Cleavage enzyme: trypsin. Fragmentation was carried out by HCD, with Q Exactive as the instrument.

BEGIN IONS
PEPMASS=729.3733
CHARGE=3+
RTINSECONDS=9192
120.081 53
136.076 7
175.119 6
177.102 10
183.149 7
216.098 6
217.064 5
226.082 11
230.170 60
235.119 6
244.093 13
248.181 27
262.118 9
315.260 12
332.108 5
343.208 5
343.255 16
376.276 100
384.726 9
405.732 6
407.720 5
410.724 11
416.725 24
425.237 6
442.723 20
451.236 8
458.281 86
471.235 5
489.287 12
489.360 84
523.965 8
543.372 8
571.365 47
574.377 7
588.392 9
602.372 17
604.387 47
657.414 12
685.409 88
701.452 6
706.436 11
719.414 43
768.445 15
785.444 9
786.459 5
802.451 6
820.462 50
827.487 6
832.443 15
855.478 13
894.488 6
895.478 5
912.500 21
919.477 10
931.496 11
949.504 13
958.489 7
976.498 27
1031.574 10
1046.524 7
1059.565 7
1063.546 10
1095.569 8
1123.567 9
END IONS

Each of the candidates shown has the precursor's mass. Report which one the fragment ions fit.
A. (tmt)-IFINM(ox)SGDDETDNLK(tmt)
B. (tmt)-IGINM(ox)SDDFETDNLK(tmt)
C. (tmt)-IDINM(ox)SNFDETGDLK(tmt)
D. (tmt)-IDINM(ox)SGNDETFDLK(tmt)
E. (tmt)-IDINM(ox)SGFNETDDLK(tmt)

The peptide is (tmt)-IDINM(ox)SGFNETDDLK(tmt) (E).

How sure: 99%
Matched peaks:
120.08 imm F
216.10 int. NE-CO
226.08 int. NE-H2O
230.17 tag ion
244.09 int. NE
262.12 int. FN
315.26 a1
332.11 int. TDD
343.26 b1
376.28 y1
458.28 b2
489.36 y2
543.37 a3
571.37 b3
604.39 y3
657.41 a4
685.41 b4
719.41 y4
768.45 b5-CH4SO
802.45 y5-H2O
820.46 y5
832.44 b5
855.48 b6-CH4SO
912.50 b7-CH4SO
919.48 b6
931.50 y6-H2O
949.50 y6
958.49 b7-H2O
976.50 b7
1046.52 y7-NH3
1059.57 b8-CH4SO
1063.55 y7
1095.57 a8
1123.57 b8